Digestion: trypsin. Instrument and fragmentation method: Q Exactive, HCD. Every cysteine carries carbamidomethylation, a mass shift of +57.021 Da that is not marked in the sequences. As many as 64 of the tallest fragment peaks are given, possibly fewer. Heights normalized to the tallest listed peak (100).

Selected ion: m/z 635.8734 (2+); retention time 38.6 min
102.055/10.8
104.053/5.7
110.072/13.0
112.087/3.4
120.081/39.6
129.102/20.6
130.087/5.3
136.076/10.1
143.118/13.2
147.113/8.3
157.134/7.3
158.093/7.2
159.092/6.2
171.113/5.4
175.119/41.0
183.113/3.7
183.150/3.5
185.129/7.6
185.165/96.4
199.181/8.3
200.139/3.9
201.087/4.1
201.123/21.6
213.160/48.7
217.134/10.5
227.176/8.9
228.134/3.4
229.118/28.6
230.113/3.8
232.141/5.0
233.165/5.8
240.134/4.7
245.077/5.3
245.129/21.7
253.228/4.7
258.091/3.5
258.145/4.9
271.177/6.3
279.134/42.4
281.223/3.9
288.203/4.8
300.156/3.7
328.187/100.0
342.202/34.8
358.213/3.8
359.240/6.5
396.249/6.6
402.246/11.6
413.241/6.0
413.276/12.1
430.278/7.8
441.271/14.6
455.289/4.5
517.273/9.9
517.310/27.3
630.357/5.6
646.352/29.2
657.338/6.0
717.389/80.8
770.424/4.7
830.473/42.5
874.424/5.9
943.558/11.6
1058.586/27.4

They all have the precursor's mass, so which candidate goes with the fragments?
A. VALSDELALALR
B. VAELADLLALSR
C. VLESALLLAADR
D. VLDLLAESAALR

The peptide is VLDLLAESAALR (D). How many b and y ions does each candidate match? 4 for A, 4 for B, 4 for C and 13 for D.

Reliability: firm
Interpreted peaks: 102.055 immonium E; 112.087 immonium R-NH3; 157.134 int LA-CO; 158.093 y(1)-NH3+; 175.119 y(1)+; 185.129 int LA; 185.165 a(2)+; 199.181 int LL-CO; 201.087 int AE; 201.123 int LD-CO; 213.160 b(2)+; 227.176 int LL; 229.118 int LD; 230.113 int SAA; 271.177 y(2)-NH3+; 288.203 y(2)+; 328.187 b(3)+; 342.202 int LDL; 359.240 y(3)+; 413.241 int DLLA; 413.276 a(4)+; 430.278 y(4)+; 441.271 b(4)+; 455.289 int LDLL; 517.310 y(5)+; 646.352 y(6)+; 717.389 y(7)+; 830.473 y(8)+; 943.558 y(9)+; 1058.586 y(10)+